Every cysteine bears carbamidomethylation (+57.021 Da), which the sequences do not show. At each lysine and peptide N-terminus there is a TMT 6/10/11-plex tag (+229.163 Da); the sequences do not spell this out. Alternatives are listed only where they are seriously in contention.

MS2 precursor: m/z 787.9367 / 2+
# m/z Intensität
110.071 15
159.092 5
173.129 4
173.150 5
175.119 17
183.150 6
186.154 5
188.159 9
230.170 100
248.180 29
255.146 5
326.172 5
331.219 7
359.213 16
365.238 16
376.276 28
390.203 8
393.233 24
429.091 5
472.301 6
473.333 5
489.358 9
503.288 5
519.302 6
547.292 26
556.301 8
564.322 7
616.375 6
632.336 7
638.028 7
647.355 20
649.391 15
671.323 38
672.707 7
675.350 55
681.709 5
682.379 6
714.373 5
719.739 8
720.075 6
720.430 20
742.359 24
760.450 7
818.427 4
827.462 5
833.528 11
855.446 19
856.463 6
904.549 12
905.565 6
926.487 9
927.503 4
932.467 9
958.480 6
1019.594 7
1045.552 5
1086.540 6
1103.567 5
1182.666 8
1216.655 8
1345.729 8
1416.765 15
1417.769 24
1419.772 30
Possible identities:
  YYDAIACLK (firm)
Elemental formula: C67[13C]8H117N13[15N]2O19S
Explained intensity: 40%
Bond coverage: 8 of 8
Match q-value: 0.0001
Organism: Rattus norvegicus
Precursor neutral mass: 1573.859 Da
Fragment assignments: intact tag 230.17 | a1 365.24 | y1 376.28 | b1 393.23 | y2 489.36 | b2 556.30 | y3 649.39 | b3 671.32 | y4 720.43 | b4 742.36 | b5 855.45 | y6 904.55 | b6 926.49 | y7 1019.59

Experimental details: The sample analysed here came from Rattus norvegicus. The sample: strain: INS-1E; material: cell lysate; medium: Krebs-Ringer bicarbonate HEPES buffer; multiplexed conditions: high glucose 16.7 mM and low glucose 2.5 mM at 5, 30 and 60 min. Protein cleavage by trypsin. Measured on LTQ Orbitrap Elite.